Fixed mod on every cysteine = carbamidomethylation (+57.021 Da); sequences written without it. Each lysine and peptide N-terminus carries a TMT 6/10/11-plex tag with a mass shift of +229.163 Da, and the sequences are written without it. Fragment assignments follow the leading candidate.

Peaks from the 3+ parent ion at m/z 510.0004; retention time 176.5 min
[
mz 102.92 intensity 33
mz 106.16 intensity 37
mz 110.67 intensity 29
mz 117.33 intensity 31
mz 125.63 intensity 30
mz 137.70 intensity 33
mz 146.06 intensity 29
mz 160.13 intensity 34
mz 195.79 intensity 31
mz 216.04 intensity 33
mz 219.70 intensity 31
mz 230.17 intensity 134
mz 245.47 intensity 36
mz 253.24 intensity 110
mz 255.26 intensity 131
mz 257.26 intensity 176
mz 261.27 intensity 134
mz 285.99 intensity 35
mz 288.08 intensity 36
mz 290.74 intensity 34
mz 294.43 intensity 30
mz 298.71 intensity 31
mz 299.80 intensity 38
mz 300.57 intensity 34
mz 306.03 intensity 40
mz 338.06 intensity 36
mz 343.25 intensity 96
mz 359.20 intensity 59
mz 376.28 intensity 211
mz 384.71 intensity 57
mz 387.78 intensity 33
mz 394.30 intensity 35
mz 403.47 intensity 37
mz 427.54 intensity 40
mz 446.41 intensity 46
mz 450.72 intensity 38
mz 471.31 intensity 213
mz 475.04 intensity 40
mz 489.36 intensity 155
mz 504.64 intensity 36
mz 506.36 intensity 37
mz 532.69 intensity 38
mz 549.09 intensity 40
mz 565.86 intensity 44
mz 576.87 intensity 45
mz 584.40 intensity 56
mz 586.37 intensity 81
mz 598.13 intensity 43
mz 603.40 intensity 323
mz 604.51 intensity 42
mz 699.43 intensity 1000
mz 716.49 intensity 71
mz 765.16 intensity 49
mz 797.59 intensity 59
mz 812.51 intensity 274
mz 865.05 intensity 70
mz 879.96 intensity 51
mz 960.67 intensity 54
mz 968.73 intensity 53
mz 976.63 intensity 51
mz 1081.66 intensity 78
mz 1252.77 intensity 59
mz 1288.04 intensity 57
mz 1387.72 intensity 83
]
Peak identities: y1 +K = 376.28, y2 +L = 489.36, y3 +N = 603.40, y4 +I = 716.49, b1 +I = 343.25, b2 +Q = 471.31, b3 +I = 584.40, b4 +D = 699.43, b5 +L = 812.51, y3-NH3 = 586.37, tag ion = 230.17
Hits: {"IQIDLINLK": "99%"}
Theoretical neutral mass: 1526.9802 Da; Error: -0.5 ppm; Bonds covered: 8 of 8; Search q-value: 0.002; Stretches of unproven order: none

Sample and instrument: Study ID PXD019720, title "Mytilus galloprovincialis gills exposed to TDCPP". Source organism: Mytilus galloprovincialis. Digestion protease: trypsin. The mass spectrometer used for acquisition was LTQ Orbitrap Elite.